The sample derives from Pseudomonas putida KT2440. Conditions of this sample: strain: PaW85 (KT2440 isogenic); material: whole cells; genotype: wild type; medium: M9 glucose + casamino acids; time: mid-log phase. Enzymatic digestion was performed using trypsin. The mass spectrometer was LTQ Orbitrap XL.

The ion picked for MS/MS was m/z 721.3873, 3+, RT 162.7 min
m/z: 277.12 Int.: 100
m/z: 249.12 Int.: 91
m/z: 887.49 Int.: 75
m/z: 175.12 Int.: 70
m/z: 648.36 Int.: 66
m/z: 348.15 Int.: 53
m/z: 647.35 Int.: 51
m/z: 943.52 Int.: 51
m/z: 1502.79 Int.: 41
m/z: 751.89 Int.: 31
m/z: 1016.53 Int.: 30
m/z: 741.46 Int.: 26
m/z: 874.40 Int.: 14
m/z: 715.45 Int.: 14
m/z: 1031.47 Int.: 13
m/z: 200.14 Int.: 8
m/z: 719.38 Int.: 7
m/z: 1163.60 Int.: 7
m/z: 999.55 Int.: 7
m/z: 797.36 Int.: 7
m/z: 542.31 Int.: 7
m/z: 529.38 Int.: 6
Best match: FEALAKPELFEGDADLKIR
Confidence in the match: almost certain, 99%
Chemical formula: C99H156N24O30; Calculated mass: 2161.1419 Da; Share of listed intensity explained: 75%; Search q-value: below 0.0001; Protein: Chaperone protein HtpG (htpG, Q88FB9); Location: 51-69
Annotated peaks: 175.12 is y1 | 200.14 is y3-NH3^2 | 249.12 is a2 | 277.12 is b2 | 348.15 is b3 | 529.38 is y4 | 715.45 is y6 | 751.89 is y13^2 | 887.49 is y8 | 943.52 is y17^2 | 999.55 is b9 | 1016.53 is y9 | 1163.60 is y10 | 1502.79 is y13